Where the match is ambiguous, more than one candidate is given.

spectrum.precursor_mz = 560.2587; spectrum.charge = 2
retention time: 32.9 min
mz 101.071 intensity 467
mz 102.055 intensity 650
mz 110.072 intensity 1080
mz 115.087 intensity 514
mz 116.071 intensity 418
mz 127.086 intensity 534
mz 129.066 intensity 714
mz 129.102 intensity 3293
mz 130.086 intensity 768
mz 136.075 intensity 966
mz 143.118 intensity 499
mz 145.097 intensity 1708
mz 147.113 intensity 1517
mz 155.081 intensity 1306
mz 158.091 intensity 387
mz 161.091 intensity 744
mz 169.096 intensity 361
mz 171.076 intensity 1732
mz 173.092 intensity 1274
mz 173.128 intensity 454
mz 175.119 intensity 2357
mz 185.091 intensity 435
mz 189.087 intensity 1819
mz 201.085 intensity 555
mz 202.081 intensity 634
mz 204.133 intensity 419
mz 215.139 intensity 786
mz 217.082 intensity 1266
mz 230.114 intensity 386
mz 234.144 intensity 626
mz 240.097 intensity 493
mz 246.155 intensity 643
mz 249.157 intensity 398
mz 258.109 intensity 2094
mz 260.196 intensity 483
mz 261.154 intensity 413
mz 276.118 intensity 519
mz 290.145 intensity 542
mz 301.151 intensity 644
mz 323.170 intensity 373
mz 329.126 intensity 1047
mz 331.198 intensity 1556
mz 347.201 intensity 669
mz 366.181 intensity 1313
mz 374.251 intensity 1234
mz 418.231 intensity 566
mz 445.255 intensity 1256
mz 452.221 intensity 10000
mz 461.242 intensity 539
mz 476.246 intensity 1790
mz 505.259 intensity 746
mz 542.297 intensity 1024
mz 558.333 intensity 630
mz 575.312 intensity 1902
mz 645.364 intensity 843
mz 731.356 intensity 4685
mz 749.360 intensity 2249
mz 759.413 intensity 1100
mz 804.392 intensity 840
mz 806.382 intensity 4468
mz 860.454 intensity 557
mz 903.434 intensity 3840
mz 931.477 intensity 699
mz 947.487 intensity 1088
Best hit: TDPGC[+71.0371]VETAR (fairly confident, 90%)
Formula: C44H74N14O18S | Calculated monoisotopic mass: 1118.5026 Da | Error: +0.2 ppm | Share of listed intensity explained: 55% | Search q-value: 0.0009 | Organism: Mus musculus | Stretches of unproven order: T1-D2
Peak assignments:
- y8(2+), 452.221
- y6-H2O, 731.356
- y7, 806.382
- y8, 903.434
- y1, 175.119
- y6, 749.360
- y5, 575.312
- a2, 189.087
- y4, 476.246
- int. TA-CO, 145.097
- y6-H2O(2+), 366.181
- int. PG, 155.081
- int. TA, 173.092
- b2, 217.082
- int. PGC[+71.0371], 329.126
- y3, 347.201
- imm E, 102.055
- y2, 246.155
- int. PG-CO, 127.086
- y1-NH3, 158.091

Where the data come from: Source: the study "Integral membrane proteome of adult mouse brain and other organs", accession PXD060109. Sampled organism(s): Mus musculus. Experimental condition: genotype: wild type; material: intestine; extract: integral membrane fraction (carbonate-extracted); time: adult. Proteins were proteolysed with trypsin.